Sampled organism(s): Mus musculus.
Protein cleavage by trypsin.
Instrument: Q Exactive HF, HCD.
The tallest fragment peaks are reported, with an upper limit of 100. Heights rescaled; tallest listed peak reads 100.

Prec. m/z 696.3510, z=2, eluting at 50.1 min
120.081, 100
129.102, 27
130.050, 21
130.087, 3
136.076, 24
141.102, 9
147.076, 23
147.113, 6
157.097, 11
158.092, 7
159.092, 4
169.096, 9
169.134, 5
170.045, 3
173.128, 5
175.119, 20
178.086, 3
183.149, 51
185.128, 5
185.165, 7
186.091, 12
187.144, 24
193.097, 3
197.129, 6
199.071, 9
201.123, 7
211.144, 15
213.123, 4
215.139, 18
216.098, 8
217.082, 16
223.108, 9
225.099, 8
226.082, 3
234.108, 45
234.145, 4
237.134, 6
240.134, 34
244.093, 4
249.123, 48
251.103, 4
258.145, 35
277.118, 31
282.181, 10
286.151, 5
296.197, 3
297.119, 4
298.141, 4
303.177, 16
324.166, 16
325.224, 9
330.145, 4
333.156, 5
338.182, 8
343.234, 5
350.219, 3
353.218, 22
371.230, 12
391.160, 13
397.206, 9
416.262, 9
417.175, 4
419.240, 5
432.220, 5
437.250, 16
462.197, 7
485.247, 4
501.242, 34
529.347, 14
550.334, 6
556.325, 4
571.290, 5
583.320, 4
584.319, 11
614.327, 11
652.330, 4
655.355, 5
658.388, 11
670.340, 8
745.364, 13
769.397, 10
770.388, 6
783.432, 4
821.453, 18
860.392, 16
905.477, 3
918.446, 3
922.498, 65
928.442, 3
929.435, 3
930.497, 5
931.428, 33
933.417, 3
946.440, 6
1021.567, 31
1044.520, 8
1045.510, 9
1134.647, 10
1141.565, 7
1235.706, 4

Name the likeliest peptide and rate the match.
FENAFLSHVISQ - near certain, 99%

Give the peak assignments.
* 120.08 = imm. F
* 130.05 = y1-NH3
* 147.08 = y1
* 216.10 = y2-H2O
* 217.08 = y2-NH3
* 234.11 = y2
* 249.12 = a2
* 277.12 = b2
* 324.17 = int SHV
* 333.16 = int NAF
* 338.18 = int LSH
* 350.22 = int HVI
* 391.16 = b3
* 437.25 = int LSHV
* 462.20 = b4
* 485.25 = int FLSH
* 571.29 = b10-NH3 2+
* 583.32 = y5
* 783.43 = y7
* 918.45 = a8
* 930.50 = y8
* 946.44 = b8
* 1045.51 = b9
* 1141.57 = b10-NH3

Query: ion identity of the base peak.
m/z 120.081: imm. F, the immonium ion of phenylalanine.

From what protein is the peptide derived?
ATP synthase F(1) complex subunit alpha, mitochondrial (Atp5f1a, Q03265), residues 507 to 518.